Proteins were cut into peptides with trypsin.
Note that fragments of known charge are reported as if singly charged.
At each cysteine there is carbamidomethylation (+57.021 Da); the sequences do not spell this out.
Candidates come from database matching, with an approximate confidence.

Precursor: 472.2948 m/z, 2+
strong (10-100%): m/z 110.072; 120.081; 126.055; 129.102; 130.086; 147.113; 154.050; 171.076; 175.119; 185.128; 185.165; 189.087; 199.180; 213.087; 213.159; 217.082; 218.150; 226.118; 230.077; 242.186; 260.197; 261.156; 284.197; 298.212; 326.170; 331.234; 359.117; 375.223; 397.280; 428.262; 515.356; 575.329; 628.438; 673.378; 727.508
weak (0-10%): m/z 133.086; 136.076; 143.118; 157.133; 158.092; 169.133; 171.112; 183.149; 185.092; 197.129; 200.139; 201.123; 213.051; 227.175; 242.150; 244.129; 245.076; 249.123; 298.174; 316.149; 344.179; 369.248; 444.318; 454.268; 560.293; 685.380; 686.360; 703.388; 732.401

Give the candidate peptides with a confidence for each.
SEVLALLAK (confident, 99%)

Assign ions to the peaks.
129.102 y1-H2O
130.086 y1-NH3
147.113 y1
189.087 a2
200.139 y2-H2O
201.123 y2-NH3
217.082 b2
218.150 y2
284.197 VLA internal
298.212 LAL internal
316.149 b3
331.234 y3
369.248 ALLA internal
397.280 VLAL internal
444.318 y4
515.356 y5
628.438 y6
727.508 y7

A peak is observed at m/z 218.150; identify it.
The identity of the m/z 218.150 peak is y2: the last 2 residues (AK), charge 1+.

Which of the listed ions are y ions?
y1, y2, y3, y4, y5, y6 and y7.